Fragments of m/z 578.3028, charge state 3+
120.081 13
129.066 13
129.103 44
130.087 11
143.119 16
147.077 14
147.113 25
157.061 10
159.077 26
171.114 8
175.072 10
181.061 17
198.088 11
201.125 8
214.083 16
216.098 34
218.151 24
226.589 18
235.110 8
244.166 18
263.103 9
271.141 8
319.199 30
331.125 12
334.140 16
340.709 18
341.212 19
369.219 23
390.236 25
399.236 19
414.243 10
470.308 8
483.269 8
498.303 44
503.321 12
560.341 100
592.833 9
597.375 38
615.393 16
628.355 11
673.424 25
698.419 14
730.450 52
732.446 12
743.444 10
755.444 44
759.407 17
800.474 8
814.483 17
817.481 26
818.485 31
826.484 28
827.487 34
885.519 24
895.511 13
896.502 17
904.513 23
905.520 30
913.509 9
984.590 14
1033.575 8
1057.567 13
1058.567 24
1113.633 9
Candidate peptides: {"SQDFAAEVAAQTAAKPK": 0.99}
Modifications: none
Chemical formula: C75H121N21O26
Calculated mass: 1731.8792 Da
Error: +4.3 ppm
Matched intensity: 29%
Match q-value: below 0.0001
Precursor neutral mass: 1731.887 Da
Interpreted peaks: y1 (147.113); y2 (244.166); y6 (615.393); y7 (743.444); y8 (814.483); y9 (885.519); y10 (984.590); y11 (1113.633); y12(2+) (592.833); y13(2+) (628.355); y15(2+) (759.407); b2 (216.098); b3 (331.125); y1-18 (129.103); y1-17 (130.087); y6-18 (597.375); y8-17(2+) (399.236); b2-18 (198.088); internal-AAQ (271.141); internal-DFA (334.140); F immonium (120.081)

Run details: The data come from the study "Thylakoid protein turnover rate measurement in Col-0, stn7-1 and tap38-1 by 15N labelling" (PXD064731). Biological source: Arabidopsis thaliana. Conditions of this sample: strain: Col-0; genotype: wild type; treatment: 15N metabolic labelling. The peptides come from proteins digested with trypsin. Instrument and fragmentation method: Orbitrap Exploris 240, HCD.